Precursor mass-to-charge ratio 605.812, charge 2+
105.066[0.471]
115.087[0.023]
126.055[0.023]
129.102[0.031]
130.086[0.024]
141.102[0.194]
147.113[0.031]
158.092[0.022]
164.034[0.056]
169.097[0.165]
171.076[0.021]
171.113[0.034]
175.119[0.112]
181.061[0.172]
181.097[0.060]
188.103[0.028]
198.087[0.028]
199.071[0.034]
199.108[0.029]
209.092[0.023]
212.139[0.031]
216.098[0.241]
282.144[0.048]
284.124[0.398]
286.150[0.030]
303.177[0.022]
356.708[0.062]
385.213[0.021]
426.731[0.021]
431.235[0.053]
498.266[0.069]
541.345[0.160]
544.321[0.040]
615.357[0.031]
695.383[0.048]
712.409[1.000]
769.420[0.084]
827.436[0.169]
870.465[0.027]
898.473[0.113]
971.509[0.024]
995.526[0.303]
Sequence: SQPADPALQQR
Match confidence: 99%
Mods: none; Molecular formula: C50H83N17O18; Organism: Synechococcus elongatus; Order not fixed by the main ion series: S1-Q2
Peak labels: y1 175.12, y2 303.18, y3 431.24, y4 544.32, y5 615.36, y6 712.41, y6²⁺ 356.71, y7 827.44, y8 898.47, y9 995.53, y9²⁺ 498.27, b2 216.10, y1-NH3 158.09, y2-NH3 286.15, y6-NH3 695.38, b2-H2O 198.09, b2-NH3 199.07, a2 188.10, internal-PA-CO 141.10, internal-PA 169.10, internal-PAD 284.12

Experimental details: Derived from Synechococcus elongatus PCC 7942 = FACHB-805. Conditions of this sample: strain: PCC 7942; material: isolated thylakoid membranes; genotype: wild type; medium: BG11; treatment: growth light (40 µmol photons m-2 s-1); time: 14 days. Enzymatic digestion was performed using trypsin. Instrument = Q Exactive.